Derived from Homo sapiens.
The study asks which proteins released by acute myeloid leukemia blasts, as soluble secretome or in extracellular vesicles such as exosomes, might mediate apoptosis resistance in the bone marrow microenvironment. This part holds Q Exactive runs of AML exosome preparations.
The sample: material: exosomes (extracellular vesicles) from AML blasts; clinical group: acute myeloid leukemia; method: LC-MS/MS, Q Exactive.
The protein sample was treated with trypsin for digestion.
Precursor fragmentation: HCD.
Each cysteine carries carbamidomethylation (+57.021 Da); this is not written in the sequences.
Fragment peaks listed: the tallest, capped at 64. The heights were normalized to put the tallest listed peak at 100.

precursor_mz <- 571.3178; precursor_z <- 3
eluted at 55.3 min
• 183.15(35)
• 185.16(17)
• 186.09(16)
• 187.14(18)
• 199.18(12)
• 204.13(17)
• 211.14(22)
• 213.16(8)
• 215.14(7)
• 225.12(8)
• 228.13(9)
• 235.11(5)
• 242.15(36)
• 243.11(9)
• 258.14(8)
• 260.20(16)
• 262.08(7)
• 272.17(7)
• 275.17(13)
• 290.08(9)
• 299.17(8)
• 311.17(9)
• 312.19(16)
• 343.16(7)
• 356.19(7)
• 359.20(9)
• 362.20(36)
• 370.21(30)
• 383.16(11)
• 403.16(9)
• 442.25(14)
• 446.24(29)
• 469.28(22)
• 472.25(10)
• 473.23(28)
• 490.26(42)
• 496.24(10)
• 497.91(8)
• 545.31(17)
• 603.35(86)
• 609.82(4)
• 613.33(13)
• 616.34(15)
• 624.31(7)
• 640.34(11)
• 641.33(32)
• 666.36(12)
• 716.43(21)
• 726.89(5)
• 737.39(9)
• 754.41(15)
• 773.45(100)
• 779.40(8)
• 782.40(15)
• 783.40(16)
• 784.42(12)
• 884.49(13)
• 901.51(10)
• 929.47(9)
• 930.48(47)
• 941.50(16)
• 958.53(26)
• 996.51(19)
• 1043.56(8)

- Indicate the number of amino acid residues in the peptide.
  17 amino acid residues.

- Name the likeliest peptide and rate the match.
  LQQVN[Deamidated]GLGQGLIQSAGK (confidence 99%)

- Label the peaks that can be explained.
  y2 204.13 | y3 275.17 | y4 362.20 | y5 490.26 | y6 603.35 | y7 716.43 | y8 773.45 | y9 901.51 | y10 958.53 | b2 242.15 | b3 370.21 | b4 469.28 | b6 641.33 | b7 754.41 | b10 996.51 | y3-NH3 258.14 | y5-H2O 472.25 | y5-NH3 473.23 | y9-NH3 884.49 | y9-H2O^2+ 442.25 | y10-NH3 941.50 | y13-H2O^2+ 613.33 | y15-H2O^2+ 726.89 | b2-NH3 225.12 | b7-NH3 737.39 | internal GQ 186.09 | internal QV 228.13 | internal GQG 243.11 | internal LGQ 299.17 | internal QVN[Deamidated] 343.16 | internal QQV 356.19